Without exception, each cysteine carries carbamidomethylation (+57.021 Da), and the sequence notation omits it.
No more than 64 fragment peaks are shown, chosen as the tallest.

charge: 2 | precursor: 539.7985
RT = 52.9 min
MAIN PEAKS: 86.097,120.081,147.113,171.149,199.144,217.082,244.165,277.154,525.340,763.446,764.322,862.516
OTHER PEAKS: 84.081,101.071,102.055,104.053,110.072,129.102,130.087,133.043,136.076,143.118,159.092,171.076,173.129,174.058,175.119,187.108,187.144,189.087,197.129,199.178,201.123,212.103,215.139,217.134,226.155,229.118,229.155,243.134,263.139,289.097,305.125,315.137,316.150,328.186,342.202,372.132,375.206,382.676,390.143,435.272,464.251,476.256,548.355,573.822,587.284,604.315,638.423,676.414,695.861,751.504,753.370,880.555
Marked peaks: 86.097 (imm L/I); 101.071 (imm Q); 120.081 (imm F); 175.119 (y1); 189.087 (a2); 217.082 (b2); 316.150 (b3); 435.272 (y3); 548.355 (y4); 676.414 (y5); 763.446 (y6); 862.516 (y7)
Call: TDVSQLFLR
Posterior probability: 99%
Mods: none | Molecular formula: C48H79N13O15 | Share of listed intensity explained: 36% | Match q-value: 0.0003
Likely co-fragmented peptide: VVELLPPALK [z=2] - 147.113 (y1); 199.144 (b2); 328.186 (b3); 525.340 (y5); 638.423 (y6); 751.504 (y7); 880.555 (y8)

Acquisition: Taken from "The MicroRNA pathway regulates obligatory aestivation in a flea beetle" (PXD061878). Origin (species): Psylliodes chrysocephalus. Recorded for this sample: material: whole body, adult females (pool of 4). The protease here was trypsin. Instrument = Q Exactive; fragmentation = HCD.